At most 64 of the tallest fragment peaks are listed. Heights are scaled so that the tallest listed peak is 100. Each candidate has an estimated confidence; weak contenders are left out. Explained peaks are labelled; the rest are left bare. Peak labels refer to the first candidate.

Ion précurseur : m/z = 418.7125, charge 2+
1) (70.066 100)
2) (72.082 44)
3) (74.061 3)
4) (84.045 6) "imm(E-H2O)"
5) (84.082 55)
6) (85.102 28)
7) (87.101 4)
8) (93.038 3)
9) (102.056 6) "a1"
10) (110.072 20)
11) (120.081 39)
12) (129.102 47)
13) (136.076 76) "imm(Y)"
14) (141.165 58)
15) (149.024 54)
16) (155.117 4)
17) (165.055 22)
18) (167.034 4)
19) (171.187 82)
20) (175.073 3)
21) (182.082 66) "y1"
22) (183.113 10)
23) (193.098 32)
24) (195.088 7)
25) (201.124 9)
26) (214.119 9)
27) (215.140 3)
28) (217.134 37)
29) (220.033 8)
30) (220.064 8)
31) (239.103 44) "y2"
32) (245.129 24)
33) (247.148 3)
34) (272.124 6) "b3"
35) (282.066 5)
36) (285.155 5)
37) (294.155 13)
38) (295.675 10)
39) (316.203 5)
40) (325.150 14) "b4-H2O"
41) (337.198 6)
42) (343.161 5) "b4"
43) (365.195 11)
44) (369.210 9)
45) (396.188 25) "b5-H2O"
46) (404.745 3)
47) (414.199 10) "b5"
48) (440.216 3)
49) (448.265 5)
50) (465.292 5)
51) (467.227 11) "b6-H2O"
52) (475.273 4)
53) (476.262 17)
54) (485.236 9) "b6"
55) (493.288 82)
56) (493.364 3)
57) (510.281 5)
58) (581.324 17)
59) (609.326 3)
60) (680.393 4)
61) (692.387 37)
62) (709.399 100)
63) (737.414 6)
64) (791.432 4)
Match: EAAAAAIGY, very strong, 98%
Modified residues: none
Precursor error: +3.4 ppm
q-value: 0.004
Protein match: NAD-dependent protein deacetylase sirtuin-1 (SIRT1, Q96EB6)
Location: 134-142
Organism: Homo sapiens
Measured neutral mass: 835.410 Da
Order not shown by the fragments: E1-A3

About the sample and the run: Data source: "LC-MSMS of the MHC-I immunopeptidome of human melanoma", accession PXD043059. The sample under study is from Homo sapiens. No digest: the peptides were measured without adding a protease. What were the spectra measured on? orbitrap.